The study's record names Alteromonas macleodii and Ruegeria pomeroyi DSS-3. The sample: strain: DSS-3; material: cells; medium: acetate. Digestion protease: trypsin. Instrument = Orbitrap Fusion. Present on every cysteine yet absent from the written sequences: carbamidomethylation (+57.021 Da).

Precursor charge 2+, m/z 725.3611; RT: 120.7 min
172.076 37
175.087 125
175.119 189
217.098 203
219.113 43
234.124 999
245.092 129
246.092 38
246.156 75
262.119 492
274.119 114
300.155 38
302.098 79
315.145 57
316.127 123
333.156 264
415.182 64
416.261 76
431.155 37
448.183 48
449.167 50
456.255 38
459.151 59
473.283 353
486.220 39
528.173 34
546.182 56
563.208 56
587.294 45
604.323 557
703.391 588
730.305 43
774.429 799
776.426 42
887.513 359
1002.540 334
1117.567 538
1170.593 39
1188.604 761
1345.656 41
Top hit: NFADDLAVMGGLAR, 99%
Mods: none; Formula: C62H100N18O20S; Bond coverage: 11 of 13; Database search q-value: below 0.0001; Protein: Acetyl-coenzyme A carboxylase carboxyl transferase subunit alpha (accA, Q5LME7); Species: Ruegeria pomeroyi; Order not fixed by the main ion series: N1-F2, G11-L12
Fragment assignments: y1 (175.119), internal FA (219.113), a2 (234.124), b2-NH3 (245.092), internal MGG (246.092), y2 (246.156), b2 (262.119), internal DLA (300.155), internal ADD (302.098), b3-H2O (315.145), b3-NH3 (316.127), b3 (333.156), internal ADDL (415.182), y4 (416.261), b4-NH3 (431.155), b4 (448.183), internal FADD (449.167), y5-NH3 (456.255), y5 (473.283), b5-NH3 (546.182), b5 (563.208), y6-NH3 (587.294), y6 (604.323), y7 (703.391), b7-NH3 (730.305), y8 (774.429), y9 (887.513), y10 (1002.540), y11 (1117.567), y12-H2O (1170.593), y12 (1188.604)